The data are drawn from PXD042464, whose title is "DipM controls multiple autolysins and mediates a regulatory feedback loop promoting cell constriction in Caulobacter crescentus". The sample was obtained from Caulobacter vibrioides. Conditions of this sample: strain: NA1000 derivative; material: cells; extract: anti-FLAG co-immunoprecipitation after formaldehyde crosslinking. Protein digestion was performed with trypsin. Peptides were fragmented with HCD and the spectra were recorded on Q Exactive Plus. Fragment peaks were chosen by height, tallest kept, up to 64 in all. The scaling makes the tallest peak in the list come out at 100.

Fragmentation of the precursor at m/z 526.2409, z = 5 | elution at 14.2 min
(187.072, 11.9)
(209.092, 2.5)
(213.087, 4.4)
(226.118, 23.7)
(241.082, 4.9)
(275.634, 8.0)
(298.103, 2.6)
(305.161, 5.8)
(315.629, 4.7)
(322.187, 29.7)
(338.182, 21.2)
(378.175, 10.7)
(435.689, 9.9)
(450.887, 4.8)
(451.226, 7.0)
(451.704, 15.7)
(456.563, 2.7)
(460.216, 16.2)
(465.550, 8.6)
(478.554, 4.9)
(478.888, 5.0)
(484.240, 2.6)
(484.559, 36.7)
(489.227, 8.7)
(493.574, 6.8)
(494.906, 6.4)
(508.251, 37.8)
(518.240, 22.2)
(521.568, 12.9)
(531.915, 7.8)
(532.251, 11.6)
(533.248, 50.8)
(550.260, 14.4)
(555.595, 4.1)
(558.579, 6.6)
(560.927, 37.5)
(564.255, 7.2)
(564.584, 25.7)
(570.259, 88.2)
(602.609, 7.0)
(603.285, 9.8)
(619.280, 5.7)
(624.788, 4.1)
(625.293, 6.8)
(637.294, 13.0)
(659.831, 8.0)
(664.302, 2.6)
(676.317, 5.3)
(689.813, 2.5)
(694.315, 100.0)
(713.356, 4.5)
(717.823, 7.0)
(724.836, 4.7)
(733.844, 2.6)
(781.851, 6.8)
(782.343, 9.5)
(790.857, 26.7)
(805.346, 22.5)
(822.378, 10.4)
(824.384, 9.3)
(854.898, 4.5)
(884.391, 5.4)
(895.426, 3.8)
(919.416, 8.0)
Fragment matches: 322.187 (y2), 451.226 (y3), 226.118 (y3(2+)), 508.251 (y4), 637.294 (y5), 694.315 (y6), 822.378 (y7), 460.216 (y8(2+)), 378.175 (b6(2+)), 435.689 (b7(2+)), 465.550 (b12(3+)), 484.559 (b13(3+)), 790.857 (b14(2+)), 570.259 (b15(3+)), 602.609 (b16(3+)), 664.302 (b18(3+)), 305.161 (y2-NH3), 619.280 (y5-H2O), 805.346 (y7-NH3), 451.704 (y8-NH3(2+)), 624.788 (b11-NH3(2+)), 717.823 (b13-NH3(2+)), 781.851 (b14-H2O(2+)), 782.343 (b14-NH3(2+)), 187.072 (internal EG)
Proposed peptide: DDRPRDDRPAAEGEQPQGEGEFR
Confidence: 0.99
PTMs: none | Chemical formula: C106H163N37O42 | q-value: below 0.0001 | Protein's organism: Caulobacter vibrioides | Observed mass: 2626.168 Da